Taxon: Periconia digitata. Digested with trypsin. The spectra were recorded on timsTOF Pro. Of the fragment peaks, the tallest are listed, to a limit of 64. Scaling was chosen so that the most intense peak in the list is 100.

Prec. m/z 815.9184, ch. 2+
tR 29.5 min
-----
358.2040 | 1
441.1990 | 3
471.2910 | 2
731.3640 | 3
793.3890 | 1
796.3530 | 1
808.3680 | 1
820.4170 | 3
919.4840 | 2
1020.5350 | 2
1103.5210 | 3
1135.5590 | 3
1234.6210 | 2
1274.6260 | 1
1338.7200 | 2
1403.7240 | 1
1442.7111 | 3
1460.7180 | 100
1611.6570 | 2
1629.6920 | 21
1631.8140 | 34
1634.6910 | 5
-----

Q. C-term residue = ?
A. Lysine, K.

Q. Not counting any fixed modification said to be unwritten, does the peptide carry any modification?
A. No, none.

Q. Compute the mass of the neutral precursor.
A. 1629.822 Da, where the mass equals 2 times (m/z − 1.00728).

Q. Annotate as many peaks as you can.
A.
358.2040	y(3) +PNK
471.2910	y(4) +L
820.4170	y(7) +DYA
919.4840	y(8) +V
1020.5350	y(9) +T
1135.5590	y(10) +D
1234.6210	y(11) +V
1460.7180	y(13) +PE
1442.7111	y(13)-H2O
441.1990	internal PEVD

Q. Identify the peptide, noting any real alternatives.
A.
* AVPEVDTVDYALPNK, 0.99

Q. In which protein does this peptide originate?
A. Uricase (PDIGIT_LOCUS13521, A0A9W4UQQ3), residues 240 to 254.